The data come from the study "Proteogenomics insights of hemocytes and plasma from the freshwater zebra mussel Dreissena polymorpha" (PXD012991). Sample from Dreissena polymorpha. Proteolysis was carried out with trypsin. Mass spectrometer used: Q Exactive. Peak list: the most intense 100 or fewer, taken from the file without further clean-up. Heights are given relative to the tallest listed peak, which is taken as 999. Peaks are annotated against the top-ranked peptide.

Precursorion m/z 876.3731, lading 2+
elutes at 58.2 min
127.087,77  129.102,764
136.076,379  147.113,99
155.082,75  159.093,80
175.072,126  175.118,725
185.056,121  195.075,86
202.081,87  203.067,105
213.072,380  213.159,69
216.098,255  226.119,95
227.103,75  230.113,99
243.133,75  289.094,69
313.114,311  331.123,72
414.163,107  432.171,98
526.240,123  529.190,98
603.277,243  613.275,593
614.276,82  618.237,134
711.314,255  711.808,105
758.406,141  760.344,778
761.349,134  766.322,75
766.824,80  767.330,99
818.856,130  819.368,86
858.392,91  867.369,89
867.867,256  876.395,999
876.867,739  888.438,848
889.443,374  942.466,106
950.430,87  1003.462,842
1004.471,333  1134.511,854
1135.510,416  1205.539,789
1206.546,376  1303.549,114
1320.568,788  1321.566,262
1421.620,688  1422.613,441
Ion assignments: y1 at 175.118; y4 at 526.240; y5 at 613.275; y6 at 760.344; y7 at 888.438; y8 at 1003.462; y9 at 1134.511; y10 at 1205.539; y10++ at 603.277; y11 at 1320.568; y12 at 1421.620; y12++ at 711.314; y14++ at 818.856; b2 at 203.067; b3 at 331.123; b4 at 432.171; b6 at 618.237; y11-NH3 at 1303.549; y13-NH3++ at 766.824; b2-H2O at 185.056; b3-H2O at 313.114; b4-H2O at 414.163; b5-H2O at 529.190; a2 at 175.072; precursor-H2O++ at 867.369; precursor-NH3++ at 867.867; SQ internal at 216.098; QT internal at 230.113; imm(Y) at 136.076; y5 isotope at 614.276; y6 isotope at 761.349; y13-NH3++ isotope at 767.330; y7 isotope at 889.443; y8 isotope at 1004.471; y9 isotope at 1135.510; y10 isotope at 1206.546; y11 isotope at 1321.566; y12 isotope at 1422.613
Proposed peptide: DSQTDAMDKFSGYMR
Assignment confidence: almost certain, 99%
Monoisotopic mass: 1750.7291 Da; Precursor mass error: +1.5 ppm; Share of listed intensity explained: 74%; Cleavages seen: 12 of 14; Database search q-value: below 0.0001; Source protein: Sphingomyelin phosphodiesterase (DPMN_009325, A0A9D4RXY7); Position in protein: 304-318; Measured neutral mass: 1750.732 Da; Residues the ladder does not order: G12-M14